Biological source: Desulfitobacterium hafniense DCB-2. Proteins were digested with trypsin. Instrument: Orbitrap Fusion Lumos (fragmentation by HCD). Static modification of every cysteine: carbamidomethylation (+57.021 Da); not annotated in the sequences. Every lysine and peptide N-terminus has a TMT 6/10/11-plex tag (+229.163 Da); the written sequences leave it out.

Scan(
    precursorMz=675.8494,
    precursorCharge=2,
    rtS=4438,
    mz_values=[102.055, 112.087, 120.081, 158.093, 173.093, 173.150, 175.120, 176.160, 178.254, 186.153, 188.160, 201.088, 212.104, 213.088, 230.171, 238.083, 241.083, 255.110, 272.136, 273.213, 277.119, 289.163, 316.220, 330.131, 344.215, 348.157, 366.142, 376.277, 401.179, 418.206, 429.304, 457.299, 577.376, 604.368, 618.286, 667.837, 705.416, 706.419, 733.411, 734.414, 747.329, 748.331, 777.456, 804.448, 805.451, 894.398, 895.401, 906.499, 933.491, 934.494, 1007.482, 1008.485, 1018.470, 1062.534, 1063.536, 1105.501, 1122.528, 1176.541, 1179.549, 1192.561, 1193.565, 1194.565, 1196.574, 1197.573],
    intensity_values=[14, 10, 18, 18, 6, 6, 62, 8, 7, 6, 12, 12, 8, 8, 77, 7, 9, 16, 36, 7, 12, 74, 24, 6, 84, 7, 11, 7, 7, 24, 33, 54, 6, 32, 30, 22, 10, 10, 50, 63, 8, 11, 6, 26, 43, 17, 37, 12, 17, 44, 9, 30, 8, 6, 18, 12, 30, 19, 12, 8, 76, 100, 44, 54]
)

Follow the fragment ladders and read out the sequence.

The precursor sits at m/z 675.8494 with charge 2+, so the neutral mass is 1349.684 Da.

y series from the C-terminal end, starting value H2O + H+ (19.018):
y1 175.120: +156.102 = R
y2 289.163: +114.043 = N
y3 418.206: +129.043 = E
y5 618.286: +200.080 = a gap that may be A + E (this step gives no order)
y6 747.329: +129.043 = E
y7 894.398: +147.069 = F
y8 1007.482: +113.084 = L/I
End of the y ladder to MH+: 343.21 = N with the terminal +229.16

b series from the N-terminal end, starting value H+ (1.007):
b1 344.215: +343.208 = N with the terminal +229.16
b2 457.299: +113.084 = L/I
b3 604.368: +147.069 = F
b4 733.411: +129.043 = E
b5 804.448: +71.037 = A
b6 933.491: +129.043 = E
b7 1062.534: +129.043 = E
Final b -> MH+ less water: 270.15 = a gap that may be N + R (this step gives no order)

Match: NIFEAEENR, calculated mass 1349.678 Da. The steps do not tell L from I, so the letters chosen there are not shown by the ladders.

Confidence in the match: almost certain, 99%
What each peak is: 102.055 -> Imm-E; 112.087 -> Imm-R-NH3; 120.081 -> Imm-F; 158.093 -> y(1)-NH3; 173.093 -> EA-CO internal; 175.120 -> y(1); 201.088 -> EA internal; 230.171 -> intact tag; 272.136 -> y(2)-NH3; 277.119 -> FE internal; 289.163 -> y(2); 316.220 -> a(1); 330.131 -> EAE internal; 344.215 -> b(1); 348.157 -> FEA internal; 401.179 -> y(3)-NH3; 418.206 -> y(3); 429.304 -> a(2); 457.299 -> b(2); 604.368 -> b(3); 618.286 -> y(5); 705.416 -> a(4); 733.411 -> b(4); 747.329 -> y(6); 804.448 -> b(5); 894.398 -> y(7); 933.491 -> b(6); 1007.482 -> y(8); 1062.534 -> b(7)